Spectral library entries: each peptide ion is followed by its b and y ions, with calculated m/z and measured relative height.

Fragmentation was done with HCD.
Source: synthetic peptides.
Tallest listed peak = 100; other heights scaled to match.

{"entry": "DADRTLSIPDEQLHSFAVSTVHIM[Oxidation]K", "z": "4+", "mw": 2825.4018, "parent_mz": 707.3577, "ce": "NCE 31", "mz": [147.113,187.071,272.649,294.148,322.183,336.669,372.707,380.185,407.232,416.223,458.240,544.291,559.247,618.326,643.360,652.328,672.331,686.856,744.407,759.363,790.411,807.400,831.439,839.905,842.444,871.948,872.447,894.106,913.439,929.462,930.508,948.958,969.500,977.988,998.492,1001.545,1084.527,1148.613], "abundance": [11,4,8,12,3,3,3,15,13,11,3,22,3,4,23,63,16,11,9,100,12,8,34,5,6,8,96,5,9,21,15,23,11,77,7,11,8,5], "ion": ["y1","b2","y4²⁺","y2","y5²⁺","b6²⁺","y6²⁺","b7²⁺","y3","y7²⁺","y12³⁺","y4","b5","y11²⁺","y5","y17³⁺","b6","y12²⁺","y6","b7","y21³⁺","b22³⁺","y7","b15²⁺","y22³⁺","y15²⁺","b8","b24³⁺","b16²⁺","y16²⁺","y8","b17²⁺","b9","y17²⁺","b18²⁺","y9","b10","y10"]}

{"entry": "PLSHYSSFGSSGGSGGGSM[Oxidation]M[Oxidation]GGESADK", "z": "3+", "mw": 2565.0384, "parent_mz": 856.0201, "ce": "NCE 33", "mz": [147.113,211.144,262.140,298.176,333.177,343.169,386.685,420.209,435.235,479.186,488.730,522.702,532.246,549.251,579.724,598.298,604.273,606.273,608.234,663.294,680.261,685.330,733.321,772.362,810.330,919.431,957.365,976.452,1044.397,1063.484,1101.419,1150.516,1158.440,1215.462,1264.559,1302.494,1351.591,1408.613], "abundance": [35,12,69,8,39,7,6,85,26,21,11,9,8,17,11,43,5,40,16,100,10,23,8,35,52,30,18,35,10,27,13,14,15,19,19,9,10,8], "ion": ["y1","b2","y2","b3","y3","b6²⁺","b7²⁺","y4","b4","y9²⁺","b9²⁺","y10²⁺","b10²⁺","y5","y12²⁺","b5","b12²⁺","y6","y13²⁺","y7","y15²⁺","b6","b16²⁺","b7","y8","b8","y9","b9","y10","b10","y11","b11","y12","y13","b13","y14","b14","b15"]}

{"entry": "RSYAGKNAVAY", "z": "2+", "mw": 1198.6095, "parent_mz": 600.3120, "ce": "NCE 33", "mz": [182.081,253.118,389.204,407.204,424.722,474.257,478.241,509.775,535.262,663.357,777.400,848.437,947.506], "abundance": [38,31,20,13,100,47,39,29,26,64,20,31,24], "ion": ["y1","y2","b7²⁺","b3","b8²⁺","b9²⁺","b4","b10²⁺","b5","b6","b7","b8","b9"]}

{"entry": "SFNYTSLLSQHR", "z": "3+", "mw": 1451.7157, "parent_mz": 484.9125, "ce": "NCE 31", "mz": [175.119,235.108,264.138,312.178,320.680,349.151,377.222,420.738,440.236,471.262,512.214,527.268,552.793,609.815,613.262,640.353,683.349,700.294,753.437,840.469,941.516,1104.580], "abundance": [18,29,4,16,9,7,9,17,17,26,2,100,18,21,1,83,1,1,29,63,57,2], "ion": ["y1","b2","y4²⁺","y2","y5²⁺","b3","y6²⁺","y7²⁺","y3","y8²⁺","b4","y4","y9²⁺","y10²⁺","b5","y5","y11²⁺","b6","y6","y7","y8","y9"]}

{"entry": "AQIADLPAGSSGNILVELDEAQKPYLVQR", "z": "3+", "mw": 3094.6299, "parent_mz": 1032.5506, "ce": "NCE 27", "mz": [175.119,200.103,303.178,313.187,384.224,402.246,499.251,612.335,775.446,794.920,900.996,903.541,924.479,1014.560,1031.600,1043.071,1086.587,1102.637,1130.103,1158.613,1194.132,1231.679,1242.658,1299.200,1346.706,1347.703,1356.714,1392.232,1448.774,1459.790,1507.812,1588.833,1687.901,1800.985], "abundance": [2,17,2,12,3,1,13,11,10,1,1,2,1,1,1,3,3,1,3,10,4,3,100,7,2,1,7,7,3,2,1,3,1,2], "ion": ["y1","b2","y2","b3","b4","y3","b5","b6","y6","y13²⁺","y15²⁺","y7","b10","y17²⁺","y8","y18²⁺","y19²⁺","y9","y20²⁺","y21²⁺","y22²⁺","y10","y23²⁺","y24²⁺","y11","b26²⁺","y25²⁺","y26²⁺","y27²⁺","y12","b16","y13","y14","y15"]}

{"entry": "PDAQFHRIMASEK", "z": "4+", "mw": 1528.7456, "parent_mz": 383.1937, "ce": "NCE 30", "mz": [147.113,213.087,276.155,284.124,284.809,322.503,324.508,363.187,366.183,389.862,412.183,417.729,426.709,434.225,439.896,478.238,483.251,486.258,548.771,559.792,584.290,623.822,678.349,852.411], "abundance": [100,38,16,30,19,10,7,37,22,7,23,24,59,44,15,27,51,84,28,68,9,35,16,6], "ion": ["y1","b2","y2","b3","b7³⁺","b8³⁺","y8³⁺","y3","b9³⁺","b10³⁺","b4","y7²⁺","b7²⁺","y4","y11³⁺","y12³⁺","b8²⁺","y8²⁺","b9²⁺","y9²⁺","b10²⁺","y10²⁺","y6","b7"]}

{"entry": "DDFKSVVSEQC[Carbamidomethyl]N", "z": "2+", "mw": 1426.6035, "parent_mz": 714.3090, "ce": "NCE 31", "mz": [133.061,231.061,293.091,378.130,421.150,439.716,504.238,506.225,550.193,568.267,593.257,637.225,648.282,692.325,736.293,791.393,835.361,878.425,922.393,1007.468,1050.488,1135.527,1197.557,1295.557], "abundance": [28,8,100,8,26,1,2,9,3,2,13,21,12,23,9,47,1,8,1,11,3,15,2,2], "ion": ["y1","b2","y2","b3","y3","b8²⁺","b9²⁺","b4","y4","b10²⁺","b5","y5","b11²⁺","b6","y6","b7","y7","b8","y8","b9","y9","b10","y10","b11"]}

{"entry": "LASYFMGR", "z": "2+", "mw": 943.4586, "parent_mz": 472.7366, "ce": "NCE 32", "mz": [175.119,185.128,232.140,272.160,363.181,510.249,673.313,760.345,831.382], "abundance": [8,27,5,5,11,41,21,100,38], "ion": ["y1","b2","y2","b3","y3","y4","y5","y6","y7"]}

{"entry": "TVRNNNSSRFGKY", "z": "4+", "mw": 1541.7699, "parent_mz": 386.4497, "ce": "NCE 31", "mz": [179.116,182.081,201.123,236.137,310.176,335.687,350.180,358.177,367.198,379.203,422.719,437.212,448.225,454.573,479.741,481.248,514.266,515.263,585.310,617.308,670.367,757.399,844.431], "abundance": [2,100,9,2,8,6,2,2,8,21,52,11,52,2,9,44,6,2,22,2,3,12,9], "ion": ["b3²⁺","y1","b2","b4²⁺","y2","y5²⁺","b6²⁺","y9³⁺","y3","y6²⁺","y7²⁺","b8²⁺","y11³⁺","b12³⁺","y8²⁺","y12³⁺","y4","b9²⁺","b5","b11²⁺","y5","y6","y7"]}

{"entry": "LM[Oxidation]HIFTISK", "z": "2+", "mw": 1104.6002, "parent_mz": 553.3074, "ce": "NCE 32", "mz": [147.113,234.145,261.127,347.229,398.186,423.248,448.277,496.765,511.270,595.345,658.338,708.429,759.386,845.488,872.470,992.523], "abundance": [100,38,15,6,15,60,10,22,8,30,3,21,5,33,2,2], "ion": ["y1","y2","b2","y3","b3","y7²⁺","y4","y8²⁺","b4","y5","b5","y6","b6","y7","b7","y8"]}

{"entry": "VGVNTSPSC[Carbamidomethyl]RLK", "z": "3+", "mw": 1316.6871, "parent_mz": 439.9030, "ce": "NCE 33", "mz": [147.113,157.097,256.166,380.710,416.298,424.226,474.750,531.772,576.329,581.306,586.298,609.817,663.361,760.413,847.445,948.493,1062.536], "abundance": [9,21,2,33,2,12,7,30,3,6,2,28,14,100,37,18,9], "ion": ["y1","b2","b3","y6²⁺","y3","y7²⁺","y8²⁺","y9²⁺","y4","y10²⁺","b11²⁺","y11²⁺","y5","y6","y7","y8","y9"]}

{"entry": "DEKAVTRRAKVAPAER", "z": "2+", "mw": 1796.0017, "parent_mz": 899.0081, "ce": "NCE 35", "mz": [175.119,304.162,444.209,472.251,543.277,543.289,577.349,627.867,627.873,642.357,663.386,677.407,712.926,770.452,776.973,800.426,811.952,841.489,841.495,956.527,997.590,1493.855,1622.897], "abundance": [59,2,3,8,6,6,6,3,3,2,2,2,2,3,35,5,71,100,100,2,7,2,10], "ion": ["y1","y2","b4","y4","b5","y5","y10²⁺","b11²⁺","y11²⁺","y6","b12²⁺","y12²⁺","y13²⁺","y7","y14²⁺","b7","b15²⁺","y8","y15²⁺","b8","y9","b14","b15"]}

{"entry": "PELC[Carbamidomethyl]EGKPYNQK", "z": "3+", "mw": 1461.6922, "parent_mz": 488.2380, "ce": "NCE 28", "mz": [147.113,227.103,325.169,340.187,389.214,389.216,417.727,456.218,482.248,500.217,552.278,562.264,618.806,629.260,649.330,658.801,683.327,686.281,814.376,963.489], "abundance": [18,33,37,10,8,8,18,6,10,7,7,21,62,11,100,7,64,12,6,5], "ion": ["y1","b2","y5²⁺","b3","y3","y6²⁺","y7²⁺","b8²⁺","y8²⁺","b4","y4","y9²⁺","y10²⁺","b5","y5","b11²⁺","y11²⁺","b6","b7","y8"]}